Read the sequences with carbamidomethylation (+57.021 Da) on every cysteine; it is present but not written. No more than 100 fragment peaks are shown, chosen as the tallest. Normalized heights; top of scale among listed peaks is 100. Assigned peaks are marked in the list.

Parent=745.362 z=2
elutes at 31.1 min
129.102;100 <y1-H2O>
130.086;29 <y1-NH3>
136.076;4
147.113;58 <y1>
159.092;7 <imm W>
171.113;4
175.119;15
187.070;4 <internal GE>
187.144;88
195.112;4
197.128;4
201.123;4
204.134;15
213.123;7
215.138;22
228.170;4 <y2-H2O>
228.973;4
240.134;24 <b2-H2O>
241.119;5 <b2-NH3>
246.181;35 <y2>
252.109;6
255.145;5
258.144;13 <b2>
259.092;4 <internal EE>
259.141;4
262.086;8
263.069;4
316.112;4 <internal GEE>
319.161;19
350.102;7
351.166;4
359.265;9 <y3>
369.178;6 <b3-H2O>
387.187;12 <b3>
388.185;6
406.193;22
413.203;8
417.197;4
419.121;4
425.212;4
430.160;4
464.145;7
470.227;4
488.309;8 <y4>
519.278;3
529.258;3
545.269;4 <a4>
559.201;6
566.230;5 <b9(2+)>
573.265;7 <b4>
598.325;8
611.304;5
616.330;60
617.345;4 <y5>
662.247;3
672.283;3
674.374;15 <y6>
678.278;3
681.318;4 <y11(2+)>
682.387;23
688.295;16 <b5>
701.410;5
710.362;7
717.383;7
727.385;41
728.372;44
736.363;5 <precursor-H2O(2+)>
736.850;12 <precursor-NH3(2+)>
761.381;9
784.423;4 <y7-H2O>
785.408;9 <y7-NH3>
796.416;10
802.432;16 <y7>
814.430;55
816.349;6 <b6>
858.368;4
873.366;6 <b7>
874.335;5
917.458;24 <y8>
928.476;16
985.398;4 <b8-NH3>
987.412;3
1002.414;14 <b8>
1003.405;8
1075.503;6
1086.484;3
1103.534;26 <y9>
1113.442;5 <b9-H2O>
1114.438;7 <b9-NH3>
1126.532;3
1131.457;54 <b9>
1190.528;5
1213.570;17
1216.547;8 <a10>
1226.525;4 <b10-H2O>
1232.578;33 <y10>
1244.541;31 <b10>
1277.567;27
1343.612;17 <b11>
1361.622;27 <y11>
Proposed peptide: KEEWDQGEEIVK (99%)
PTMs: none
Monoisotopic mass: 1488.7096 Da
Cleavages seen: 11 of 11
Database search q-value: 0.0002
Neutral mass: 1488.709 Da
Order not shown by the fragments: none

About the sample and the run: Sample conditions: organism: Metallosphaera javensis and Candidatus Micrarchaeota ARM-1; material: whole cells; treatment: co-culture with symbiont ARM-1. Proteolysis was carried out with trypsin. The fragmentation method was HCD, and the measurements were made on Orbitrap Exploris 480.